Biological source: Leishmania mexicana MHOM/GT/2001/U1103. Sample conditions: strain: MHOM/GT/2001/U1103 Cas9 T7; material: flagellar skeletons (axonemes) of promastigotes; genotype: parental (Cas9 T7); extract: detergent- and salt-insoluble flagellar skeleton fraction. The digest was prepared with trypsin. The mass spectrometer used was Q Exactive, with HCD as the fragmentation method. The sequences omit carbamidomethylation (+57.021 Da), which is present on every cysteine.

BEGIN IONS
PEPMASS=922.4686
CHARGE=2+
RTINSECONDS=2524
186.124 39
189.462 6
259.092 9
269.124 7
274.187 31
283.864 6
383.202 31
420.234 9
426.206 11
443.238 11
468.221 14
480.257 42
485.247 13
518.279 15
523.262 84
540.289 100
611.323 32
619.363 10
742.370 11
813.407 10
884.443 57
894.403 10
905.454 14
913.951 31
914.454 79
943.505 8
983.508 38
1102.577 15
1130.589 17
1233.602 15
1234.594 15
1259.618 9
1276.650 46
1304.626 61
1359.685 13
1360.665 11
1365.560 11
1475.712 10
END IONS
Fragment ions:
186.124,a2
269.124,int PGGG
426.206,y5-NH3
443.238,y5
468.221,b4-NH3
485.247,b4
523.262,y6-NH3
540.289,y6
611.323,y7
742.370,y8
813.407,y9
884.443,y10
913.951,p-NH3++
983.508,y11
1102.577,b10
1130.589,y12
1233.602,b11
1234.594,b11 isotope
1276.650,a12
1304.626,b12
1359.685,y14
Potential peptides: {"NVRDTQFVAAMAPPGGGR": "99%"}
Mods: none
Monoisotopic mass: 1842.9159 Da
Precursor error: +3.7 ppm
Bonds covered: 9 of 17
Protein: Dynein heavy chain (LMXM_33_3880, E9B5I1)
Protein positions: 2695-2712
Species: Leishmania mexicana